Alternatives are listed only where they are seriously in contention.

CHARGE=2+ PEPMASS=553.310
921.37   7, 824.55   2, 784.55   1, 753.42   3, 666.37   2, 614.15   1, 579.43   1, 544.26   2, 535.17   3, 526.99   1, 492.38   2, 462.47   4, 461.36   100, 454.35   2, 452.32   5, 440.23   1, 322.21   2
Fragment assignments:
mz,ion
322.21,y2
492.38,y4
666.37,y6
753.42,y7
921.37,y9
461.36,y9²⁺
440.23,b5
452.32,y9-H2O²⁺
Possible sequences: {"ALPASSSGLFR": "99%"}
Modified residues: none
Theoretical neutral mass: 1104.5928 Da
Backbone bonds with an ion: 5 of 10
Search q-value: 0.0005
Source protein: Os07g0680300 protein (Os07g0680300, A0A0P0XB19)
Residues: 2-12
Protein's organism: Oryza sativa
Measured neutral mass: 1104.605 Da

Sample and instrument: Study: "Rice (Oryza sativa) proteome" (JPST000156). Species: Oryza sativa. Recorded for this sample: material: undifferentiated cultured cells; extract: tryptic digest; fraction: IEF fraction 5. Proteolytic enzyme: trypsin. Which instrument? LTQ Orbitrap. Fragment m/z values are accurate only to about 0.5.